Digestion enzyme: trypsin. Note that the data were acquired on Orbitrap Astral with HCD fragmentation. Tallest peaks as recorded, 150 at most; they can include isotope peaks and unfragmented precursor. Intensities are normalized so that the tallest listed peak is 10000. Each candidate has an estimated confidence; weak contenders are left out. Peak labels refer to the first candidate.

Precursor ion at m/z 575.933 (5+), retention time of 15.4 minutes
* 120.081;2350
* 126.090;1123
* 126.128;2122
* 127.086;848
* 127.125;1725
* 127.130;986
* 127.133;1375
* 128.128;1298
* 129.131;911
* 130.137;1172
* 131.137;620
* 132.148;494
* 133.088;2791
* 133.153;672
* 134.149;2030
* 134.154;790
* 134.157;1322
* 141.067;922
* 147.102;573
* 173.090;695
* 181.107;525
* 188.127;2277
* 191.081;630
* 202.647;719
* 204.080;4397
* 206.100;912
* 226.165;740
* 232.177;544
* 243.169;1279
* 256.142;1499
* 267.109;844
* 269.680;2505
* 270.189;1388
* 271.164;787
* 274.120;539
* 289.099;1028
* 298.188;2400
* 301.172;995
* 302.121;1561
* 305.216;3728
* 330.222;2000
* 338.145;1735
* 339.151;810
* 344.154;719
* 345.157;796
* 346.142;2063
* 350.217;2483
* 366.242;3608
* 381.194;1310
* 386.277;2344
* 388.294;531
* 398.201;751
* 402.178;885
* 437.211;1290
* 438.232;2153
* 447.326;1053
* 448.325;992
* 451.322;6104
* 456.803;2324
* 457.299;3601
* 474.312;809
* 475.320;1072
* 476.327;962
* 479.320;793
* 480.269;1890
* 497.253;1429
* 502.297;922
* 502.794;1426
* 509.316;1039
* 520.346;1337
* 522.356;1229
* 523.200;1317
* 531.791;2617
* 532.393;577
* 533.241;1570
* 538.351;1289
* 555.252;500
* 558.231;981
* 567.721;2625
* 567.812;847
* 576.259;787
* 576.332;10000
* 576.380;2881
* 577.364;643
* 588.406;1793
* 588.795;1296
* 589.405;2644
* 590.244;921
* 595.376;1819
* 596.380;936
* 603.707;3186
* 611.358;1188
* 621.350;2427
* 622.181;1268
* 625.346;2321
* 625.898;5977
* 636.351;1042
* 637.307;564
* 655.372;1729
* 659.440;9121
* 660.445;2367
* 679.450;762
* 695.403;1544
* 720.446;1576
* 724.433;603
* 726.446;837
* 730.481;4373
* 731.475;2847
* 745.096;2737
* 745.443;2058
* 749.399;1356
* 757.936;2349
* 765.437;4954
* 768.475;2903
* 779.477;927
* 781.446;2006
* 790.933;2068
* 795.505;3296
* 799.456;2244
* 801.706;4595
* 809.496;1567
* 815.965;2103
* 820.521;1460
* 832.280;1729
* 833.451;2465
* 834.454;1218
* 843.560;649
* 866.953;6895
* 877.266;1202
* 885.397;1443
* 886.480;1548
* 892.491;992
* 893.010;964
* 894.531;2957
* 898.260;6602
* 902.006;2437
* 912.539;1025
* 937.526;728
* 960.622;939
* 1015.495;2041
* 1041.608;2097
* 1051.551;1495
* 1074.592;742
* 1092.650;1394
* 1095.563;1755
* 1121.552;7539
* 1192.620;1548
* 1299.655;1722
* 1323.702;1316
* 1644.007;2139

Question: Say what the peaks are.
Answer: 451.322: y1 | 226.165: y1^2 | 538.351: y2 | 269.680: y2^2 | 595.376: y3 | 298.188: y3^2 | 799.456: y5 | 912.539: y6 | 1041.608: y7 | 625.346: y9^2 | 475.320: b2 | 588.406: b3 | 659.440: b4 | 730.481: b5 | 843.560: b6 | 520.346: y2-H2O | 577.364: y3-H2O | 724.433: y4-H2O | 781.446: y5-H2O | 894.531: y6-H2O | 765.437: y12-NH3^2 | 815.965: y13-NH3^2 | 892.491: y15-H2O^2 | 893.010: y15-NH3^2 | 447.326: a2 | 289.099: internal C[+57.0215]AG | 338.145: internal AHE | 345.157: internal AIC[+57.0215] | 402.178: internal IC[+57.0215]AG | 437.211: internal HEIG | 120.081: immonium F | 305.216: cleaved tag | 126.128: reporter | 127.125: reporter | 127.130: reporter | 127.133: reporter | 128.128: reporter | 129.131: reporter | 130.137: reporter | 131.137: reporter | 132.148: reporter | 133.153: reporter | 134.149: reporter | 134.154: reporter | 134.157: reporter | 339.151: internal AHE iso1 | 596.380: y3 iso1 | 660.445: b4 iso1

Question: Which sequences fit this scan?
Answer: [+304.2071]-GLIAAIC[+57.0215]AGPTALLAHEIGFGSK[+304.2071]
Estimated confidence: 0.99